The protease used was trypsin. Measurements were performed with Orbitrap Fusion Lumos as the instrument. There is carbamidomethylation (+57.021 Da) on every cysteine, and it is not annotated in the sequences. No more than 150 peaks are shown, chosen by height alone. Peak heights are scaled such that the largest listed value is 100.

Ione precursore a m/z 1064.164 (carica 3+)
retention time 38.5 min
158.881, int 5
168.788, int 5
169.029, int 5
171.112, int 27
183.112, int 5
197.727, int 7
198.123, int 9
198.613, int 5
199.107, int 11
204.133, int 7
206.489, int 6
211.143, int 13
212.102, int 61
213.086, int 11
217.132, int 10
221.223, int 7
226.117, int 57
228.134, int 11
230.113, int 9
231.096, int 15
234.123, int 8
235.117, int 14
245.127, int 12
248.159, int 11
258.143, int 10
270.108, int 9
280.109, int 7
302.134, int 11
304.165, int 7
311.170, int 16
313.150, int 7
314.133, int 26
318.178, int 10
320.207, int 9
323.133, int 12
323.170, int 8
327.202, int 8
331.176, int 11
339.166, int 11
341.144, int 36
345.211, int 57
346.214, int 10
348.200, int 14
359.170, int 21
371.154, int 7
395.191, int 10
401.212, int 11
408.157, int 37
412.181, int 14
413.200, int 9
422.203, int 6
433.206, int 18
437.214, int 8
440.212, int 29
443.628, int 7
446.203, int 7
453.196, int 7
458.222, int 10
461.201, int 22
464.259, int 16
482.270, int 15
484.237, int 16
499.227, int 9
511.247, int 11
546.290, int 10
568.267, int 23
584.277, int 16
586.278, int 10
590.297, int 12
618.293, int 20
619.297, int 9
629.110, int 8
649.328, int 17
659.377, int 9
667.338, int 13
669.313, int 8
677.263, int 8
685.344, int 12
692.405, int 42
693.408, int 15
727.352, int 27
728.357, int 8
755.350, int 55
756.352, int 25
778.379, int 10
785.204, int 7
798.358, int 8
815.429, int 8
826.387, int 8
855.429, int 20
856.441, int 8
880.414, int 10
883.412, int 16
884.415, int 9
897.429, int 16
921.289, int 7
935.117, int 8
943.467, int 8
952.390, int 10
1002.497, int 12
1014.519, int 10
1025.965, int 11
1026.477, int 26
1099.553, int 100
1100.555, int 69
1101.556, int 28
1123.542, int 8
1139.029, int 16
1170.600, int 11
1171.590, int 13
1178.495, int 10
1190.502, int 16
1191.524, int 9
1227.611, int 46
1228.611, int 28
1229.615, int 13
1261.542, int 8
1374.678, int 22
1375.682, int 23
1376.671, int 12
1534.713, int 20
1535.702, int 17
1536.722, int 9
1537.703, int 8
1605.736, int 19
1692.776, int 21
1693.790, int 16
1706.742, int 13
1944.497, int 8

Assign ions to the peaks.
mz,ion
248.159,y2
345.211,y3
482.270,y4
692.405,y6
855.429,y7
1002.497,y8
1099.553,y9
1170.600,y10
1227.611,y11
1374.678,y12
1534.713,y13
1605.736,y14
1692.776,y15
1025.965,y18^2
171.112,b2
228.134,b3
458.222,b5
586.278,b7
685.344,b8
327.202,y3-18
464.259,y4-18
1537.703,y29-17^2
311.170,b4-18
440.212,b5-18
511.247,b6-18
568.267,b7-18
667.338,b8-18
897.429,b10-18
212.102,internal AGT-18
226.117,internal GAP
230.113,internal AGT
258.143,internal GVT
302.134,internal TEA
323.170,internal PQP
348.200,internal PLH
359.170,internal PNF
408.157,internal PFM[Dioxidation]
437.214,internal PQPN
446.203,internal PNFS
584.277,internal PQPNF
618.293,internal PFM[Dioxidation]PL
677.263,internal PNFSAC
755.350,internal PFM[Dioxidation]PLH
346.214,y3 M+1
619.297,internal PFM[Dioxidation]PL M+1
693.408,y6 M+1
756.352,internal PFM[Dioxidation]PLH M+1
1100.555,y9 M+1
1101.556,y9 M+2
1228.611,y11 M+1
1229.615,y11 M+2
1375.682,y12 M+1
1693.790,y15 M+1

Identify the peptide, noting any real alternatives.
VAGTEAGVTEPQPNFSACFGAPFM[Dioxidation]PLHPTK
Confidence: fairly high

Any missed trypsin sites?
No missed cleavages.

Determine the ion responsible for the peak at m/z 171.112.
Peak m/z 171.112 -> b2: the first 2 residues (VA), charge 1+.

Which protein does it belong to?
Phosphoenolpyruvate carboxykinase (ATP) (pckA, A5FK68), residues 381 to 410.